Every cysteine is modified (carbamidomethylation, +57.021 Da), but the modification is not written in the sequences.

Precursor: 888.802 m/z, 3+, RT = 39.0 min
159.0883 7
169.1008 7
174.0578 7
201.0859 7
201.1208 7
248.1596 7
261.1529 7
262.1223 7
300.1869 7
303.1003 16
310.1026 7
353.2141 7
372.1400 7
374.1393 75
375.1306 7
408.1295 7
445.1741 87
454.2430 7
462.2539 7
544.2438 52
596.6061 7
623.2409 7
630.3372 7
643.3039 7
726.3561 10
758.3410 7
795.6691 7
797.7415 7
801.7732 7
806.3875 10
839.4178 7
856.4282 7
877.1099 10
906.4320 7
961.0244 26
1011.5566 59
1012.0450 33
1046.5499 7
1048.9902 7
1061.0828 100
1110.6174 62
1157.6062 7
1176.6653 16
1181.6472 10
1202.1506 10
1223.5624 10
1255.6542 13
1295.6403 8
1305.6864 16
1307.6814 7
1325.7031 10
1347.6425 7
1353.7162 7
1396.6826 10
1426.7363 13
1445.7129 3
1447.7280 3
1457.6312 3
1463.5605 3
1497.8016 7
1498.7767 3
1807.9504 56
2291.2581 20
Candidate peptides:
* [Acetyl]-MEAAVVTLPAAAATEKENLLHSEVK, secure, 99%
Molecular formula: C116H194N30O39S | Theoretical neutral mass: 2663.3840 Da | Cleavages seen: 12 of 24 | Protein: 40S ribosomal protein like (CEY00_Acc10142, A0A2R6R509) | Position in protein: 1-25 | Protein's organism: Actinidia chinensis | Residues the ladder does not order: P9-A12, E15-H21, S22-K25
Annotated peaks:
mz,ion
174.0578,b1
201.0859,internal EA
201.1208,internal VT
303.1003,b2
374.1393,b3
445.1741,b4
462.2539,y4
544.2438,b5
643.3039,b6
726.3561,b7-H2O
839.4178,b8-H2O
961.0244,y18(2+)
1011.5566,y19(2+)
1061.0828,y20(2+)
1110.6174,y21(2+)
1181.6472,y23(2+)
1307.6814,y11-H2O
1325.7031,y11
1426.7363,y12
1497.8016,y13
1807.9504,y17
2291.2581,y22

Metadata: The sample is from Actinidia chinensis. Sample details: material: extracellular vesicles from pollen; treatment: germinated pollen; medium: germination medium (10% sucrose, boric acid, calcium nitrate). The digest was prepared with trypsin. Acquisition was done on TripleTOF 6600.